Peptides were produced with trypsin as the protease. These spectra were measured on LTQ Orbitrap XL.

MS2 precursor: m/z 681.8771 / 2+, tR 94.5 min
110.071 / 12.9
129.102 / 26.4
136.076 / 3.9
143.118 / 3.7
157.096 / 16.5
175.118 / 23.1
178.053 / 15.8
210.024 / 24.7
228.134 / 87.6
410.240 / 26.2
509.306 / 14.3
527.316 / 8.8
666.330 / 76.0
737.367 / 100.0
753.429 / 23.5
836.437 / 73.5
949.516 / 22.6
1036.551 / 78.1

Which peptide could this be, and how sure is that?
GVAVSLVAPAEGHR
Probability: 0.99
Other contenders: none

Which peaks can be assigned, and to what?
110.071 -> imm H, 129.102 -> a2, 157.096 -> b2, 175.118 -> y1, 228.134 -> b3, 509.306 -> b6-H2O, 527.316 -> b6, 666.330 -> y6, 737.367 -> y7, 836.437 -> y8, 949.516 -> y9, 1036.551 -> y10

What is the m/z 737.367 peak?
m/z 737.367 represents y7, namely the last 7 residues (APAEGHR), charge 1+.

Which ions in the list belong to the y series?
y1, y6, y7, y8, y9 and y10.

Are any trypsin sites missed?
There are none.